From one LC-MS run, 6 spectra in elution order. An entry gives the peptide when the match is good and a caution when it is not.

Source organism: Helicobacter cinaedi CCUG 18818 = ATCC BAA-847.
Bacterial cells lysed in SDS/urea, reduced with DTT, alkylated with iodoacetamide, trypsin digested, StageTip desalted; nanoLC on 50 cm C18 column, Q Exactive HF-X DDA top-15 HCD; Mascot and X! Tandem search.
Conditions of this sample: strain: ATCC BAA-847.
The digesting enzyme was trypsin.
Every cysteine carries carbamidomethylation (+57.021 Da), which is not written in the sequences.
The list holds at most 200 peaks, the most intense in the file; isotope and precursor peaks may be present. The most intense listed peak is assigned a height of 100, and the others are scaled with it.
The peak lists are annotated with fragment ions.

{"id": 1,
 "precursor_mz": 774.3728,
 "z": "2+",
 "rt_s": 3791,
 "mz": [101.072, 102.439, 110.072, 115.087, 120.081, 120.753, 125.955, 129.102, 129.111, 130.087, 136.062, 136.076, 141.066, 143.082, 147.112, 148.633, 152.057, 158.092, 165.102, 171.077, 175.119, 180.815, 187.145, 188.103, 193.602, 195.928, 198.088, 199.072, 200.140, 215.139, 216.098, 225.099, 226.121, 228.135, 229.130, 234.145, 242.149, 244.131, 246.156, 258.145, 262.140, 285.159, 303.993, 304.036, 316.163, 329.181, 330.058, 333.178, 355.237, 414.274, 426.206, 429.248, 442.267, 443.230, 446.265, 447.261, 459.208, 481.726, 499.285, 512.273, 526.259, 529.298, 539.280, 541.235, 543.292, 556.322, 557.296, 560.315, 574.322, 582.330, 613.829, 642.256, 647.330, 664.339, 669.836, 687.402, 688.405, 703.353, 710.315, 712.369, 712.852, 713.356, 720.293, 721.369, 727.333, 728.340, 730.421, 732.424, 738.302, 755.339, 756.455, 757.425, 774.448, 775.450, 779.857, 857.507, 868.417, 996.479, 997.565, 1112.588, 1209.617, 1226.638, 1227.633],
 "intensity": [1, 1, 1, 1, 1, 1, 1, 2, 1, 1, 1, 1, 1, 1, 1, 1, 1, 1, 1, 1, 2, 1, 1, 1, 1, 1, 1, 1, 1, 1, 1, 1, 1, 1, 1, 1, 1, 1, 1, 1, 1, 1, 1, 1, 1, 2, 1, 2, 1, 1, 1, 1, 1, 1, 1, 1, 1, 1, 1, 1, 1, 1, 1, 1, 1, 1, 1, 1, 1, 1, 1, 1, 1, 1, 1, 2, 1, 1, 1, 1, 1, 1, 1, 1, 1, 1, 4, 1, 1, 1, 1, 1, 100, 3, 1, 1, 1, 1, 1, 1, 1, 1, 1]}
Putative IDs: no confident match

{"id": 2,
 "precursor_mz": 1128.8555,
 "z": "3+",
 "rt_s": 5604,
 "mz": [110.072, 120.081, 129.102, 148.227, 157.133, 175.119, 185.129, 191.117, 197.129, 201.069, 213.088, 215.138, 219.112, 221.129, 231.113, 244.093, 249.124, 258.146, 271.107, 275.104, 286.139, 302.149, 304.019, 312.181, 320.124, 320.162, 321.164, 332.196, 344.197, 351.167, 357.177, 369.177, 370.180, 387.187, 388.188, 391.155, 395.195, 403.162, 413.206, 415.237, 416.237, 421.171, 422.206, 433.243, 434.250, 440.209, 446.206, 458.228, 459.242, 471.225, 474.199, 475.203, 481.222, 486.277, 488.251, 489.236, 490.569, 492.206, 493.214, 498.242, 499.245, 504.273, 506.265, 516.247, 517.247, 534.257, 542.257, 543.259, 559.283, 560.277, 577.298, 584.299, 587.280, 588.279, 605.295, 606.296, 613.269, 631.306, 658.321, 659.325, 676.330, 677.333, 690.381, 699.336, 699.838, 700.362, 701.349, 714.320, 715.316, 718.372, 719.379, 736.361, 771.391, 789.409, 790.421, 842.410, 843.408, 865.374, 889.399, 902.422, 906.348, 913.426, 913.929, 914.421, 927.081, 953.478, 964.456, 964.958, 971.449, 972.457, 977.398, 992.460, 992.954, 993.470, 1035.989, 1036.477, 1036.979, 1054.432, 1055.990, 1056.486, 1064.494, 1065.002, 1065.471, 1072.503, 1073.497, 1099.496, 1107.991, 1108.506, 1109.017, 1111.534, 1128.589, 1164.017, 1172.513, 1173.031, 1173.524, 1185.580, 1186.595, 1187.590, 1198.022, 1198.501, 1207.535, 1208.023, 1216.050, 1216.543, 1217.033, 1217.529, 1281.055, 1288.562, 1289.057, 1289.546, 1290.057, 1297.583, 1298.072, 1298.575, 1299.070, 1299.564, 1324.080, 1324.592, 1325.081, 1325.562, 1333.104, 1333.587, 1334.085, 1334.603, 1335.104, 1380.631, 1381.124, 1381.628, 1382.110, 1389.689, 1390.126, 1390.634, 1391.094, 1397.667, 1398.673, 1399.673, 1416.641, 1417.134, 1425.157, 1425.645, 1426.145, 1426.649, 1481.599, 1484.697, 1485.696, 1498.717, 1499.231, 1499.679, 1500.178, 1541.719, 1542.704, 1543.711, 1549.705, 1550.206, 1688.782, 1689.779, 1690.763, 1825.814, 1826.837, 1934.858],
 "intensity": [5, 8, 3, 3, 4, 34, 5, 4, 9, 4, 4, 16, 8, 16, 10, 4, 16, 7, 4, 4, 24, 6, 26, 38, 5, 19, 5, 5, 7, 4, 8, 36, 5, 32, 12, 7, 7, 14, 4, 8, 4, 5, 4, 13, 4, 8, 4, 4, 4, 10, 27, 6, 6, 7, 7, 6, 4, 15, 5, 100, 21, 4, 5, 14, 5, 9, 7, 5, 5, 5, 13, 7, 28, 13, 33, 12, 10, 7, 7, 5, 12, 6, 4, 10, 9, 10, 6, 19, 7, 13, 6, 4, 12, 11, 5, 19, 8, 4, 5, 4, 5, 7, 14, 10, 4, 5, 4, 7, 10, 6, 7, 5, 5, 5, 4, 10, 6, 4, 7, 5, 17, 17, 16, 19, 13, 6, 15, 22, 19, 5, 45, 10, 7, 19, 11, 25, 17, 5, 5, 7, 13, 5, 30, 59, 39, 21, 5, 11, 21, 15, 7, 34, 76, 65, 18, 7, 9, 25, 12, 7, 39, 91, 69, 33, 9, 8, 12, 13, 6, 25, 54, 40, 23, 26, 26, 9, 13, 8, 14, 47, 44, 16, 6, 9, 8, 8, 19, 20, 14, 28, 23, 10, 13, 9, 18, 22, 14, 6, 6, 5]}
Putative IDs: unidentified

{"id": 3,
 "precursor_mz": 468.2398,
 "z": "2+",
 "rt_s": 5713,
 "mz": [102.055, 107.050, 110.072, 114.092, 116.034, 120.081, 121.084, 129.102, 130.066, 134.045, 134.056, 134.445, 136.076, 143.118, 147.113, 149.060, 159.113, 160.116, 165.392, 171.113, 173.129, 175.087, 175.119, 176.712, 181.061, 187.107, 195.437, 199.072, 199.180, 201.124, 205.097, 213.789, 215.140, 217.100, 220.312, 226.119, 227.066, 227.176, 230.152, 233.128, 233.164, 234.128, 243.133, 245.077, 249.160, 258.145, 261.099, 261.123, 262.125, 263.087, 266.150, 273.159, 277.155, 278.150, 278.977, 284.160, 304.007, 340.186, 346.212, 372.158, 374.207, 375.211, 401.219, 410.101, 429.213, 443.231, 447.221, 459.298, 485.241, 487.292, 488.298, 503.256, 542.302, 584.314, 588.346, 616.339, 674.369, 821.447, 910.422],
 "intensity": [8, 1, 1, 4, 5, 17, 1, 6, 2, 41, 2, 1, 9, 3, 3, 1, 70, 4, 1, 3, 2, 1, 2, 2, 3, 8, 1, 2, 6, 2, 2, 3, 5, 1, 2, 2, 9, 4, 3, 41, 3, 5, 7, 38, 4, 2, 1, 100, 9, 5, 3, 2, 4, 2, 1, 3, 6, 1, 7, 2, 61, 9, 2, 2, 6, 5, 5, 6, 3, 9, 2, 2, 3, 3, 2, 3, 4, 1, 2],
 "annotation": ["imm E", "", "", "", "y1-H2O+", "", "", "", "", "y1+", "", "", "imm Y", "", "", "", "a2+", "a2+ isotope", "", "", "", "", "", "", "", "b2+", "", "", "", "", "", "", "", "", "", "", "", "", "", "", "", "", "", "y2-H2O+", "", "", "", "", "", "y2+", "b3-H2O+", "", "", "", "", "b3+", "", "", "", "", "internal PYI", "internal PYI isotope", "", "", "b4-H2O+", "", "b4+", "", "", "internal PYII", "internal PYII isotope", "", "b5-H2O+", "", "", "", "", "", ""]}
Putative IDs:
1. SVPYIIED (prob. 0.65)

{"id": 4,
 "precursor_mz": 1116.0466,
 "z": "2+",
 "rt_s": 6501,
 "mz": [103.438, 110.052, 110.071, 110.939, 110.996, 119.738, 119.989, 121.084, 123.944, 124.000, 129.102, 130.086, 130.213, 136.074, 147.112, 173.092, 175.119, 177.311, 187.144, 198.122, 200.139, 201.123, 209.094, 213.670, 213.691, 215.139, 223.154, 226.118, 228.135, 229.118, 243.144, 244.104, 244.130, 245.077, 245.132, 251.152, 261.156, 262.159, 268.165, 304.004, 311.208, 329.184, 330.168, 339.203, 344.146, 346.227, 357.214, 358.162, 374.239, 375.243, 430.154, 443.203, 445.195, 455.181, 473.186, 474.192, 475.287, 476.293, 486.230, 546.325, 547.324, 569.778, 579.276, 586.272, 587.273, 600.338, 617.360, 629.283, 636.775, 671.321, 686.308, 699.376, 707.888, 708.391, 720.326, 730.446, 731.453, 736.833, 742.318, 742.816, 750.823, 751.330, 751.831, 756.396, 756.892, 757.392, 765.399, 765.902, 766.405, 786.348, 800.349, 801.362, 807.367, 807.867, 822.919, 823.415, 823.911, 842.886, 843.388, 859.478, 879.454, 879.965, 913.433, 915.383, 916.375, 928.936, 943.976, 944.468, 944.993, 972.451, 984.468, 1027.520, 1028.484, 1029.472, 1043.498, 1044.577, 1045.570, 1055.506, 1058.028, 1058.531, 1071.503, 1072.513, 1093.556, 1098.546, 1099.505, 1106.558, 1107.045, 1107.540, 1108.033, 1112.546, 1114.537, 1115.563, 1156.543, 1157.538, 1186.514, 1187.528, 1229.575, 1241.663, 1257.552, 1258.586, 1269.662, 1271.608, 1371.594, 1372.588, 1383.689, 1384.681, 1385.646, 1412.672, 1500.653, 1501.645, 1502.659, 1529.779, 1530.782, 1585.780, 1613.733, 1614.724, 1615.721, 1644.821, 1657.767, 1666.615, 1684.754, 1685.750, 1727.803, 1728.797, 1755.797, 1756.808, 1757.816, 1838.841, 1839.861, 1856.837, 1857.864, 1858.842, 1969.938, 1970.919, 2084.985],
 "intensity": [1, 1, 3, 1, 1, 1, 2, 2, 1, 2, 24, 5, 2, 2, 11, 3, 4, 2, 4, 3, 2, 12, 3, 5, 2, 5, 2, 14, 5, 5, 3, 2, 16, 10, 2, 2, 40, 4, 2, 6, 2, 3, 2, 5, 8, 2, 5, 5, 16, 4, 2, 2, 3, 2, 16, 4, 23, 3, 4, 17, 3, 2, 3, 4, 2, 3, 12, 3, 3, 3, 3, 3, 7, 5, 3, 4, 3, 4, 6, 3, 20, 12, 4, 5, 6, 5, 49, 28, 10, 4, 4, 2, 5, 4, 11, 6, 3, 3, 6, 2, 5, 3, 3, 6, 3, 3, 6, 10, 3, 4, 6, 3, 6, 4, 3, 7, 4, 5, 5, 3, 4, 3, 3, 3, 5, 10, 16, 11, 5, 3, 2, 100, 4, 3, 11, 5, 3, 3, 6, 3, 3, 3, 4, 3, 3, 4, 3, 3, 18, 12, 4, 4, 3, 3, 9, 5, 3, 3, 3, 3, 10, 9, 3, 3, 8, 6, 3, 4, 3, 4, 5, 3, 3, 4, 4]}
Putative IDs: not identified

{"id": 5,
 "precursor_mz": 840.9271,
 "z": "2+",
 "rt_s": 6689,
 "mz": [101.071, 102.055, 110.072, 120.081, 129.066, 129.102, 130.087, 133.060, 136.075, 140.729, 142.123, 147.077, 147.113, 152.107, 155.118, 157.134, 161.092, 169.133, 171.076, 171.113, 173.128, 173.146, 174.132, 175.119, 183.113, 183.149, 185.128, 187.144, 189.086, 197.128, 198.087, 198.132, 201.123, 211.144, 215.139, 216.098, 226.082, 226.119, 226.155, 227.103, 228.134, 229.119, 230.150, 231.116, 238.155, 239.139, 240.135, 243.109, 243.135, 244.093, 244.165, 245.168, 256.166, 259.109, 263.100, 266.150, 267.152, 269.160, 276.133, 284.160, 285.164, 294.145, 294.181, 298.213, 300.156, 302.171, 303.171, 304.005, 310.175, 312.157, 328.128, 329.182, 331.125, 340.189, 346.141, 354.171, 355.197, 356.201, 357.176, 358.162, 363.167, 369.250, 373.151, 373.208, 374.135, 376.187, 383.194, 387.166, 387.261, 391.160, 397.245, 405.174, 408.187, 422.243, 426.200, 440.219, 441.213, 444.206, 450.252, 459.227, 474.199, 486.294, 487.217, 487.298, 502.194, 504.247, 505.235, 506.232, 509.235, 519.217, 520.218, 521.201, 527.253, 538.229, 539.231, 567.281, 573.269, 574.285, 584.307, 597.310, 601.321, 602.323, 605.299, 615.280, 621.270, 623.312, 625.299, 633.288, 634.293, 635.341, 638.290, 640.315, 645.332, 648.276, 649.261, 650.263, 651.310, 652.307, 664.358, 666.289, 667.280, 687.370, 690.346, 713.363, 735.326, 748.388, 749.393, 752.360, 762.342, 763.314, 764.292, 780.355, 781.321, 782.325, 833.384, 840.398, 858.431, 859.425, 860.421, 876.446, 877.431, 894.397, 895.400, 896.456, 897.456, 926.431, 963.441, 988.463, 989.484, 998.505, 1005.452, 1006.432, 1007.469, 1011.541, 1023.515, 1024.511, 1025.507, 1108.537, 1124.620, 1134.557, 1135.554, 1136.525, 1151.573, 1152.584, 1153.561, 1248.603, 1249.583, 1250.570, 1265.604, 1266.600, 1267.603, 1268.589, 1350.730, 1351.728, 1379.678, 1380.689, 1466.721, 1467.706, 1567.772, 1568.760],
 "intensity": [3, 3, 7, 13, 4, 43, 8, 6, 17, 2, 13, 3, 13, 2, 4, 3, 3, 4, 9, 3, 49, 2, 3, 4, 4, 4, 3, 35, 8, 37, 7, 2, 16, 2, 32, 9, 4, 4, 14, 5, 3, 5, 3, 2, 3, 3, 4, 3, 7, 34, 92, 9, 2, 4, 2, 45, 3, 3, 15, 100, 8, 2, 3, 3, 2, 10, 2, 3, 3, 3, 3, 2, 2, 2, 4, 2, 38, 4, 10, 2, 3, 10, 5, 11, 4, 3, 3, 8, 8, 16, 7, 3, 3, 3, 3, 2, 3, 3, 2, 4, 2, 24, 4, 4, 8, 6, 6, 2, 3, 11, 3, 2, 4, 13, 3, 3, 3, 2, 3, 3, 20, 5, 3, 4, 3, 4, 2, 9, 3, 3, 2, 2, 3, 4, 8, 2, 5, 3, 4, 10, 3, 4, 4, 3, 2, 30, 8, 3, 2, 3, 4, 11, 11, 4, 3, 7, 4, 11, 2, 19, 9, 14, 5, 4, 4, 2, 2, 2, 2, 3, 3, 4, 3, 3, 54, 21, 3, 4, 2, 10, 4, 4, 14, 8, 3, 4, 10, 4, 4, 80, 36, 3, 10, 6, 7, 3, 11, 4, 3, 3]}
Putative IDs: unidentified

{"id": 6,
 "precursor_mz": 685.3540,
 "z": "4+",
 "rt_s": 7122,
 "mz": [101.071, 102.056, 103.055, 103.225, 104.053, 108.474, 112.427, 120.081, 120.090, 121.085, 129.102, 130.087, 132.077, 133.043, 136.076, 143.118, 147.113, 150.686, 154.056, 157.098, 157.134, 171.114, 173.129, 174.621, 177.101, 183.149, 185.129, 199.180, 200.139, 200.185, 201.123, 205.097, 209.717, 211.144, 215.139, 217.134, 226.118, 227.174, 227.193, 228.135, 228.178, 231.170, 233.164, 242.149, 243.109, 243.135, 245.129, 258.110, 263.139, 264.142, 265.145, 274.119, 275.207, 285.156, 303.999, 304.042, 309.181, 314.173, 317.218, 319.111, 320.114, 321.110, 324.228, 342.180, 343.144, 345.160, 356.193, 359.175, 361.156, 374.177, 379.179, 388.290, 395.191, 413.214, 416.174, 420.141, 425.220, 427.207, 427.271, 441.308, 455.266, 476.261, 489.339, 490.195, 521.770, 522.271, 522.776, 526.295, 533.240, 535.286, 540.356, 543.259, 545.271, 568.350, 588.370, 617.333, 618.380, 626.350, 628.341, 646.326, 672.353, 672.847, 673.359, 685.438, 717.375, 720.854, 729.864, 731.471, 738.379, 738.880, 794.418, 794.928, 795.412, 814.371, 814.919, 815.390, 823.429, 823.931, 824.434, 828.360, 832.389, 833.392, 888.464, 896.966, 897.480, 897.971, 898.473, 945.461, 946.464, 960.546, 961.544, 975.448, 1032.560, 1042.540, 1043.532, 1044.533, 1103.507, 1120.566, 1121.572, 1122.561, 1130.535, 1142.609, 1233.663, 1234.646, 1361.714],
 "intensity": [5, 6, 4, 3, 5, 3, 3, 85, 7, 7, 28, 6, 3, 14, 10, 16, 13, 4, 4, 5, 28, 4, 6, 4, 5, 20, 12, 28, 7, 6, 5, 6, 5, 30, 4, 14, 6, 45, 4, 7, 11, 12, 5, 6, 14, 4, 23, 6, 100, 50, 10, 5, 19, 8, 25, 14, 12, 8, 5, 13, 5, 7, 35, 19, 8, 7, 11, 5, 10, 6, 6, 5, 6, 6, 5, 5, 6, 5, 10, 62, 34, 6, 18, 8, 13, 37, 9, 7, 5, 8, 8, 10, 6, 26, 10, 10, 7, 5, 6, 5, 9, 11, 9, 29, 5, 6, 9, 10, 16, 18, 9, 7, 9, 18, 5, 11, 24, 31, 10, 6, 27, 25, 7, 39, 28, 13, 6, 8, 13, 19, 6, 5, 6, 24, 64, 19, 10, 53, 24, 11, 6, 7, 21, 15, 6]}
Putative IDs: no confident match